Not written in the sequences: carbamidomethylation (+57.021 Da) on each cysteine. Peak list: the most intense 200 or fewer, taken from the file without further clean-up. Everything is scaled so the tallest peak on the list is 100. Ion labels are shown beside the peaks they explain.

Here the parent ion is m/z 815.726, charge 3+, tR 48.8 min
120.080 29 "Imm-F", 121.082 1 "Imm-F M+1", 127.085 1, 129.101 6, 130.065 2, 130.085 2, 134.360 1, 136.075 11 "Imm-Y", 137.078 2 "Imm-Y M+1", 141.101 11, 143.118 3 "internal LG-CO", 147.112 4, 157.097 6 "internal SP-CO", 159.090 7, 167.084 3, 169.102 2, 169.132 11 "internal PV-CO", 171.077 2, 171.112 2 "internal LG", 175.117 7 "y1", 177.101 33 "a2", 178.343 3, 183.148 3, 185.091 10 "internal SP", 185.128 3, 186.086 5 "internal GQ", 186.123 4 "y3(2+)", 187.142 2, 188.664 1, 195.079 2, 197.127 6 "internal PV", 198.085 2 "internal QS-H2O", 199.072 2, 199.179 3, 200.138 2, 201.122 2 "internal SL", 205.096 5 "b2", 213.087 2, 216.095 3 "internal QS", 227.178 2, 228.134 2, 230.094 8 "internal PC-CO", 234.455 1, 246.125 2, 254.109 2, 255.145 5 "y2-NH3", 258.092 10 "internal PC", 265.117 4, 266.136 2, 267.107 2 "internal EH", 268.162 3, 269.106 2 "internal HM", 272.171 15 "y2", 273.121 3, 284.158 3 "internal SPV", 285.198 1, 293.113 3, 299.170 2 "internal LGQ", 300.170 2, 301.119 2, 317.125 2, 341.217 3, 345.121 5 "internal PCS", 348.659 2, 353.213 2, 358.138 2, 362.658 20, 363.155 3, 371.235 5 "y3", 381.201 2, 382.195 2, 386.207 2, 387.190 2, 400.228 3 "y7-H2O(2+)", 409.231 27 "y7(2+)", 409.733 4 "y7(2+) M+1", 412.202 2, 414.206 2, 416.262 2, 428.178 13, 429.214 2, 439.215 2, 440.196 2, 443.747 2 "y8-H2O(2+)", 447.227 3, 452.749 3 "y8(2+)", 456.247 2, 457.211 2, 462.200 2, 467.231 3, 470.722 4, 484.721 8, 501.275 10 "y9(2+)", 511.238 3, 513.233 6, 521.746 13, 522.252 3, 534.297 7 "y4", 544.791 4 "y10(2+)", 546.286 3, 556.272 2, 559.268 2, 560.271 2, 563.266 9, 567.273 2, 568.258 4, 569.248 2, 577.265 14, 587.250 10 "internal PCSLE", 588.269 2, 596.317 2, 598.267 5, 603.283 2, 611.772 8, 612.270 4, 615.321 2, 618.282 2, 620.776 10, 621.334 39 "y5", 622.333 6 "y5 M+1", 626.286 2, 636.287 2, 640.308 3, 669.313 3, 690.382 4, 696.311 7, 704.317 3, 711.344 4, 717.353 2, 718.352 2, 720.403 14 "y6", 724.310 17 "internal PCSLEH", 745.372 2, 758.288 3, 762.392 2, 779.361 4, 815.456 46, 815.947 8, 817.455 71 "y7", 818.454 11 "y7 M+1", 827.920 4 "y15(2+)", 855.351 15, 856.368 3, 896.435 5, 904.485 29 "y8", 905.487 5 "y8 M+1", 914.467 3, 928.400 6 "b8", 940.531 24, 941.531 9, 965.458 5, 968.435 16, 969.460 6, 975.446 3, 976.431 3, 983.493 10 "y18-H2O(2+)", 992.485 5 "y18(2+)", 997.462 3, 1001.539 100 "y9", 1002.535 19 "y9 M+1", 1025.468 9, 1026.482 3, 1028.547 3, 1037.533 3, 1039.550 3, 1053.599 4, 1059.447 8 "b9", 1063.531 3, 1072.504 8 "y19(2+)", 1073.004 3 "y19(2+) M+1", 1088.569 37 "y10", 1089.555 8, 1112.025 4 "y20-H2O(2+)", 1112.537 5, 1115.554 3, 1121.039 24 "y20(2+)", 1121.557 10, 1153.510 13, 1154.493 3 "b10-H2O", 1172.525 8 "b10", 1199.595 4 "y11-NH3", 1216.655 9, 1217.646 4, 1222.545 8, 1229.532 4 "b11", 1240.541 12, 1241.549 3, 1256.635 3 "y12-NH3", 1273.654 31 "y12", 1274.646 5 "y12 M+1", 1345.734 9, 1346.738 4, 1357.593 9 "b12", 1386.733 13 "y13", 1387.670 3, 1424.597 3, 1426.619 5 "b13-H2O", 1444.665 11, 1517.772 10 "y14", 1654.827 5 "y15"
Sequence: GFPCSLEHMLGQSPSPVSYVPR [99%]
Modified residues: only the fixed ones | Share of listed intensity explained: 56% | Bond coverage: 18 of 21 | Precursor neutral mass: 2444.156 Da | Residues whose order the peaks leave open: G1-F2, S5-E7

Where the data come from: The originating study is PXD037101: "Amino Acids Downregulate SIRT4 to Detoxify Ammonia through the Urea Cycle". Species sampled: Mus musculus. The sample: material: liver; extract: carbamyl-lysine peptide immunoenrichment. Proteolysis: trypsin. Fragmentation was carried out by HCD, with Orbitrap Fusion Lumos as the instrument.